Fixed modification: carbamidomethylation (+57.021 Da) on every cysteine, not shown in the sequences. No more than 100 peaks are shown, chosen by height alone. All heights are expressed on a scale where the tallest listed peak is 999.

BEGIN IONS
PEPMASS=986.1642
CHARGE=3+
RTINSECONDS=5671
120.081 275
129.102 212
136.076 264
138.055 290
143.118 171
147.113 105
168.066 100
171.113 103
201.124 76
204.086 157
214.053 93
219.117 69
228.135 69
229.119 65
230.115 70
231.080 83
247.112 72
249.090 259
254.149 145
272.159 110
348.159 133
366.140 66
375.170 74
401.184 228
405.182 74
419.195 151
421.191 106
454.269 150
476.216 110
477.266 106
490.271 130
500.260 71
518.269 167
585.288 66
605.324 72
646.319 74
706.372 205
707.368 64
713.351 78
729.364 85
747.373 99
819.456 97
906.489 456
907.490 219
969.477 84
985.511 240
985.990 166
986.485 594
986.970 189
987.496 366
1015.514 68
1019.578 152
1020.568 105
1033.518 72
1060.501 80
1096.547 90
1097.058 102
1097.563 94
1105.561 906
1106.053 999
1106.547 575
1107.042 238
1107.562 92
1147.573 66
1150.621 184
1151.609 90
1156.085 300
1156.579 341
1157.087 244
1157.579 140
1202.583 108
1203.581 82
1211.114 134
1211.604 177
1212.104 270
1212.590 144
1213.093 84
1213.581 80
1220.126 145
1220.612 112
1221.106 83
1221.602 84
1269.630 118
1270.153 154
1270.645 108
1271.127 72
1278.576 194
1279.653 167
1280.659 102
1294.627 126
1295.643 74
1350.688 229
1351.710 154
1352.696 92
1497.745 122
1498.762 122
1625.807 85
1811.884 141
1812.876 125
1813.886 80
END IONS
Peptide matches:
1. GITM(ox)VQTPSTLGEQFAEMISLTQSKDK (confident)
PTMs: oxidation on M4
Elemental formula: C126H210N32O45S2
Calculated monoisotopic mass: 2955.4569 Da
Precursor mass error: +4.7 ppm
Cleavages seen: 19 of 26
Organism: Dicentrarchus labrax
Order not shown by the fragments: G1-I2, P8-L11, G12-E13, S24-D26
Peak labels:
| m/z | ion |
|---|---|
| 120.081 | F immonium |
| 129.102 | y1-H2O+ |
| 143.118 | a2+ |
| 147.113 | y1+ |
| 171.113 | b2+ |
| 201.124 | internal IS |
| 219.117 | internal M(ox)V-CO |
| 228.135 | internal VQ |
| 230.115 | internal QT |
| 231.080 | internal TM(ox)-H2O |
| 247.112 | internal M(ox)V |
| 249.090 | internal TM(ox) |
| 254.149 | b3-H2O+ |
| 272.159 | b3+ |
| 348.159 | internal TM(ox)V |
| 375.170 | internal M(ox)VQ |
| 401.184 | b4-H2O+ |
| 419.195 | b4+ |
| 454.269 | b5-CH4SO+ |
| 476.216 | internal TM(ox)VQ |
| 477.266 | y4+ |
| 490.271 | a5+ |
| 500.260 | b5-H2O+ |
| 518.269 | b5+ |
| 585.288 | internal PSTLGE |
| 605.324 | y5+ |
| 646.319 | b6+ |
| 706.372 | y6+ |
| 729.364 | b7-H2O+ |
| 747.373 | b7+ |
| 819.456 | y7+ |
| 906.489 | y8+ |
| 907.490 | y8+ iso1 |
| 1019.578 | y9+ |
| 1096.547 | y20-H2O++ |
| 1097.058 | y20-H2O++ iso1 |
| 1097.563 | y20-H2O++ iso2 |
| 1105.561 | y20++ |
| 1106.053 | y20++ iso1 |
| 1106.547 | y20++ iso2 |
| 1107.042 | y20++ iso3 |
| 1147.573 | y21-NH3++ |
| 1150.621 | y10+ |
| 1156.085 | y21++ |
| 1156.579 | y21++ iso1 |
| 1157.087 | y21++ iso2 |
| 1157.579 | y21++ iso3 |
| 1211.114 | y22-H2O++ |
| 1220.126 | y22++ |
| 1269.630 | y23++ |
| 1279.653 | y11+ |
| 1280.659 | y11+ iso1 |
| 1350.688 | y12+ |
| 1497.745 | y13+ |
| 1625.807 | y14+ |
| 1811.884 | y16+ |
| 1812.876 | y16+ iso1 |
| 1813.886 | y16+ iso2 |

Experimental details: In terms of species, the sample is from Dicentrarchus labrax. Experimental condition: material: blood serum. Proteins were digested with trypsin. The mass spectrometer used for acquisition was Orbitrap Exploris 480.